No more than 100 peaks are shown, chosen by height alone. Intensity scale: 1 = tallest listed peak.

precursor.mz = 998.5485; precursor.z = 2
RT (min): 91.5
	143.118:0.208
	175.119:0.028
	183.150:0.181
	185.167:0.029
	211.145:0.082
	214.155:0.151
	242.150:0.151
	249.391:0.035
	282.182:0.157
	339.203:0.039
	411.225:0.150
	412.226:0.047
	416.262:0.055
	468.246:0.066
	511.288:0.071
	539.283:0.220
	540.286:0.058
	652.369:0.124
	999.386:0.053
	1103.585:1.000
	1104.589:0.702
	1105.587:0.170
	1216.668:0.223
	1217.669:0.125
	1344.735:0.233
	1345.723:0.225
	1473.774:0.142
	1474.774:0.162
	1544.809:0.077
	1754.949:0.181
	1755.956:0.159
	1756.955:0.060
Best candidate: [+57.0215]-IAPLAEGALPYNLAELQR
Probability correct: 70%
Observed mass: 1995.082 Da
Peak labels: {"143.118": "a1", "175.119": "y1", "183.150": "PL-CO internal", "211.145": "PL internal", "214.155": "a2", "242.150": "b2", "282.182": "APL internal", "339.203": "b3", "411.225": "PLAE internal", "412.226": "PLAE internal M+1", "416.262": "y3", "468.246": "PLAEG internal", "539.283": "PLAEGA internal", "540.286": "PLAEGA internal M+1", "652.369": "b6", "1103.585": "y9", "1104.589": "y9 M+1", "1105.587": "y9 M+2", "1216.668": "y10", "1217.669": "y10 M+1", "1344.735": "y12", "1473.774": "y13", "1474.774": "y13 M+1", "1544.809": "y14", "1754.949": "y16", "1755.956": "y16 M+1", "1756.955": "y16 M+2"}

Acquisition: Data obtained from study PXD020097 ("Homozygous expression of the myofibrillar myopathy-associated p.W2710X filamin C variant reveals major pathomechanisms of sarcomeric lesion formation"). The biological source of the sample is Mus musculus. Laser microdissection of type I and II soleus fiber sarcoplasm; formic acid lysis, reduction/alkylation, tryptic digestion; ~200 ng peptides on UltiMate 3000 nano LC coupled to Q Exactive, label-free DDA; Mascot search, spectral counting. Proteolysis was carried out with trypsin. Data were collected on Q Exactive.